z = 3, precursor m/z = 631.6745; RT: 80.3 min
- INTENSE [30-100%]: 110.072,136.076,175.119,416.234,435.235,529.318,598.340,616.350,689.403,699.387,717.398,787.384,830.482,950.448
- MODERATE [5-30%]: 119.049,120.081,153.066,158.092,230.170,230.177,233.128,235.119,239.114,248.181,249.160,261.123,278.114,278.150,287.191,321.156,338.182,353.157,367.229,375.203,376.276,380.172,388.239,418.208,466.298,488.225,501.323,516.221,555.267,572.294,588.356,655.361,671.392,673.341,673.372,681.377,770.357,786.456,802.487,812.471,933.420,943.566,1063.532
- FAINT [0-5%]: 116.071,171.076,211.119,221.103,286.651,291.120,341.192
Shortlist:
  [+229.1629]-GELSTLLYNTHPYR (confidence 0.99)
Modifications: a TMT 6/10/11-plex tag on the N-terminus; Monoisotopic mass: 1891.9995 Da; Precursor mass error: +1.1 ppm; Intensity explained: 88%; Cleavages seen: 13 of 13; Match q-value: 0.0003; Stretches of unproven order: none
Peak assignments: 110.072: immonium H, 136.076: immonium Y, 158.092: y1-17, 175.119: y1, 211.119: int. TH-28, 221.103: int. TH-18, 230.170: whole tag, 233.128: int. PY-28, 235.119: int. HP, 239.114: int. TH, 261.123: int. PY, 278.114: int. YN, 286.651: y4^2, 287.191: b1, 321.156: y2-17, 338.182: y2, 353.157: int. NTH, 388.239: a2, 416.234: b2, 418.208: y3-17, 435.235: y3, 501.323: a3, 516.221: int. YNTH, 529.318: b3, 555.267: y4-17, 572.294: y4, 588.356: a4, 598.340: b4-18, 616.350: b4, 673.341: y5, 689.403: a5, 699.387: b5-18, 717.398: b5, 770.357: y6-17, 787.384: y6, 802.487: a6, 812.471: b6-18, 830.482: b6, 933.420: y7-17, 943.566: b7, 950.448: y7, 1063.532: y8

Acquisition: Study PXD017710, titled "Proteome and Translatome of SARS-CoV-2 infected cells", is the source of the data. Sample species: Homo sapiens. Conditions of this sample: run type: fraction series; material: cells; fraction: 5. Digestion was done with trypsin. Mass spectrometer: Q Exactive HF. Fragmentation method: HCD.